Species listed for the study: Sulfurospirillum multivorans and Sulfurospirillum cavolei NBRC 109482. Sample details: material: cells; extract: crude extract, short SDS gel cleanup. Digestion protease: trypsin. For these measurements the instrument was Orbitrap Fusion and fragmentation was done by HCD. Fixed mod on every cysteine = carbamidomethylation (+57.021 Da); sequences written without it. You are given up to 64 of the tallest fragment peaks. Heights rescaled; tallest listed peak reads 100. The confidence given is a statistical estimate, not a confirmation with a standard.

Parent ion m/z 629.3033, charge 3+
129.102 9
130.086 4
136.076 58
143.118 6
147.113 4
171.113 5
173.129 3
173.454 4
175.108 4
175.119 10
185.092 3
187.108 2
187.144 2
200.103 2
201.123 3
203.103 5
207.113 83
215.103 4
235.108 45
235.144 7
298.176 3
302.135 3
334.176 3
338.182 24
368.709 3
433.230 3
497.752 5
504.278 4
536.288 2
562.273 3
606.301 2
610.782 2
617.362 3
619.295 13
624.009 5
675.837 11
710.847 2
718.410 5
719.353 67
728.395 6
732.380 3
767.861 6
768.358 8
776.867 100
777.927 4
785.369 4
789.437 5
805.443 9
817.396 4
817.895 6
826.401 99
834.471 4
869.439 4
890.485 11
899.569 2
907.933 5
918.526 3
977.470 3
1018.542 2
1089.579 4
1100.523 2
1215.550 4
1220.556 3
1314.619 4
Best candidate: AYVDSLNEEEIREYR (99%)
Mods: none; Calculated monoisotopic mass: 1884.8854 Da; Mass error: +1.4 ppm; Intensity explained: 79%; Cleavages seen: 12 of 14; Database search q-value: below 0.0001; From protein: Glutamine--tRNA ligase (glnS, A0AA86AL08); Position in protein: 116-130; Stretches of unproven order: I11-E13
Labelled peaks:
- 136.076: imm Y
- 173.129: int. SL-CO
- 175.119: y1
- 187.108: int. VD-CO
- 201.123: int. SL
- 207.113: a2
- 215.103: int. VD
- 235.108: b2
- 302.135: int. VDS
- 334.176: b3
- 338.182: y2
- 368.709: y5^2
- 433.230: y6^2
- 497.752: y7^2
- 562.273: y8^2
- 606.301: y4-NH3
- 610.782: y9-NH3^2
- 619.295: y9^2
- 675.837: y10^2
- 719.353: y11^2
- 767.861: y12-H2O^2
- 768.358: y12-NH3^2
- 776.867: y12^2
- 817.396: y13-H2O^2
- 817.895: y13-H2O^2 iso1
- 826.401: y13^2
- 907.933: y14^2
- 977.470: y7-NH3
- 1220.556: y9-NH3
Probably co-isolated: QKMDKPLEISTIETVR/3 at m/z 630.01, with y4 504.278, y5 617.362, y6 718.410, y7 805.443, y8 918.526